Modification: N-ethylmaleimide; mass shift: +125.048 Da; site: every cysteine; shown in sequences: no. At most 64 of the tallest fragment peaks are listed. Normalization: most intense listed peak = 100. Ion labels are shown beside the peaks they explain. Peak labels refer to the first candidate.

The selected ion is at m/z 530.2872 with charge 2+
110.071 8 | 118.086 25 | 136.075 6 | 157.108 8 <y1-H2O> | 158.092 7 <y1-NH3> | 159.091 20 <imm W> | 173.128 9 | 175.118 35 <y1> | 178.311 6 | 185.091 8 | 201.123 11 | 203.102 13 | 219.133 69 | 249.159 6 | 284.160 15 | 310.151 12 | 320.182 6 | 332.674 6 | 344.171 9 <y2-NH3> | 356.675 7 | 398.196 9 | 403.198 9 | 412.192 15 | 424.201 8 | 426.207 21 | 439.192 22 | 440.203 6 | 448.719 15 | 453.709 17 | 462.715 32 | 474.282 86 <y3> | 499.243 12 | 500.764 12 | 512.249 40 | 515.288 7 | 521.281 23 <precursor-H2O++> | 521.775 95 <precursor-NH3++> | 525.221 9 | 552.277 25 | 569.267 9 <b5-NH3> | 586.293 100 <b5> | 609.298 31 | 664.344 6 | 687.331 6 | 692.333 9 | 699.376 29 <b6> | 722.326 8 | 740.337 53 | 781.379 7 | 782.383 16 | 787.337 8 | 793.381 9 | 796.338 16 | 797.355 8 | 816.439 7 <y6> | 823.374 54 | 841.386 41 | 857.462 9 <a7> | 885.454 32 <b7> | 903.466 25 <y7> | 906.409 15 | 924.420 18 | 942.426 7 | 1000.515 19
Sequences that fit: {"RSVQDLWR": "firm"}
Molecular formula: C46H74N16O13
Calculated mass: 1058.5621 Da
Intensity explained: 38%
Backbone bonds with an ion: 5 of 7
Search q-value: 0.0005
Observed mass: 1058.560 Da
Order not fixed by the main ion series: V3-D5

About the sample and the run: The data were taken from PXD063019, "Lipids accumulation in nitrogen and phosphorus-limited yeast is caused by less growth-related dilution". Species in the dataset: Yarrowia lipolytica and Rhodotorula toruloides. The sample: strain: IFO0880; material: cells; method: label-free data-dependent acquisition, Orbitrap Fusion Lumos. Digest: trypsin. The spectra were recorded with HCD fragmentation.